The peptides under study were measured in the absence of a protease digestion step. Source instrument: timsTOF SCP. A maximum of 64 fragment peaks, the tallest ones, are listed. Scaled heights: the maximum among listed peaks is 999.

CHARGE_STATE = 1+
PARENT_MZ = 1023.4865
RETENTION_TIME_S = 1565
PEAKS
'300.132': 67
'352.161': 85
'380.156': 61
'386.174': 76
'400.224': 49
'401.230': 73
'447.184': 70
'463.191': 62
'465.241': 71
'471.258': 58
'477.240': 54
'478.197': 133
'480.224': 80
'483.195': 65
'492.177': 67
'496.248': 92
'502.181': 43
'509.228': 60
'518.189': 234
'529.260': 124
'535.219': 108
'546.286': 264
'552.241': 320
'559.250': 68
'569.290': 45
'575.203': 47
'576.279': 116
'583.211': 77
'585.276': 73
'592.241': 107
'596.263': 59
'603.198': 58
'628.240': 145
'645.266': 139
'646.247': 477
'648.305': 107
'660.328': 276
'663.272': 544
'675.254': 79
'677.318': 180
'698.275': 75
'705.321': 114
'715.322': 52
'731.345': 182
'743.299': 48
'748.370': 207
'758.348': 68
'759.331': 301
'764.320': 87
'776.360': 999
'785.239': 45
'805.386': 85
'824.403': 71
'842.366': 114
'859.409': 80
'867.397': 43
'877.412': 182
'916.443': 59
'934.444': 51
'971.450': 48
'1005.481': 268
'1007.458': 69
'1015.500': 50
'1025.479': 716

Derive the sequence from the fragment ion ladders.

For precursor m/z 1023.4865 and charge 1+: neutral mass 1022.479 Da.

For the b series, read from the N-terminus and start from a proton (1.007):
b(n) 478.197: +477.190 = an unassigned stretch
b(n) 535.219: +57.022 = G
b(n) 663.272: +128.053 = Q
b(n) 776.360: +113.088 = L/I
b(n) 877.412: +101.052 = T
b(n) 934.444: +57.032 = G
Beyond the last b ion, up to the whole peptide (MH+, less water): 71.03 = A

So far the sequence reads <gap 477.190>GQLTGA, with masses in place of the unread parts. Each L may be isoleucine.

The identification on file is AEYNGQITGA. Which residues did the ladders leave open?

AEYN accounts for the 477.190 gap (calc. 477.186).
The whole peptide comes to 1022.467 Da, against 1022.479 measured.

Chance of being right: 0.99
Peak labels: 300.132 (int. NGQ), 400.224 (int. GQIT), 463.191 (int. YNGQ), 471.258 (y5-H2O), 478.197 (b4), 518.189 (b5-NH3), 529.260 (y6-NH3), 535.219 (b5), 546.286 (y6), 645.266 (b6-H2O), 646.247 (b6-NH3), 660.328 (y7), 663.272 (b6), 748.370 (a7), 758.348 (b7-H2O), 759.331 (b7-NH3), 776.360 (b7), 805.386 (y8-H2O), 859.409 (b8-H2O), 877.412 (b8), 916.443 (b9-H2O), 934.444 (b9), 1005.481 (prec-H2O)